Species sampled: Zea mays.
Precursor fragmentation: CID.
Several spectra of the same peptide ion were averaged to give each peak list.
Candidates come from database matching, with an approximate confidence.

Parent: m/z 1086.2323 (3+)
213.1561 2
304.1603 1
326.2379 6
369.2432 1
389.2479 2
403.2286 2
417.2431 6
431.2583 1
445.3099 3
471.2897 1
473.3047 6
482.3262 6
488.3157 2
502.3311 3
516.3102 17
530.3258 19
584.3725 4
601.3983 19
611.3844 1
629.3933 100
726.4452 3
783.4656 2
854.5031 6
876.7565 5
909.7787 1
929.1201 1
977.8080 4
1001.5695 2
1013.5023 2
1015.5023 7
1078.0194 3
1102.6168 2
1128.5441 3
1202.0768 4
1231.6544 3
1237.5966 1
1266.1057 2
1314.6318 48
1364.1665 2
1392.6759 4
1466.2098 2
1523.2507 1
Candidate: VILFGVPGAFTPTC(+57.02)SNQHVPGFITQAEQLK
Assignment confidence: fairly high
Runners-up: nothing close
Modifications: carbamidomethylation on C14; Share of listed intensity explained: 86%; Cleavages seen: 11 of 29; Stretches of unproven order: V1-I2, P12-V19, P20-K30
Peak annotations: b6 = 629.3933, y24^2 = 1314.6318, b5 = 530.3258, a6 = 601.3983, y28^3 = 1015.5023, b3 = 326.2379, b9 = 854.5031, b4 = 473.3047, internal-LFGV = 417.2431, y21^2 = 1202.0768, y26^2 = 1392.6759, y27^3 = 977.8080, y19^2 = 1078.0194, y11 = 1231.6544, y20^2 = 1128.5441, a5 = 502.3311, b7 = 726.4452, a4 = 445.3099, b10 = 1001.5695, b19^2 = 1013.5023, y23^2 = 1266.1057, b8 = 783.4656, b2 = 213.1561, y27^2 = 1466.2098, y25^2 = 1364.1665, b11 = 1102.6168, y22^2 = 1237.5966, internal-FGV = 304.1603, internal-ILFG = 431.2583, b6-18 = 611.3844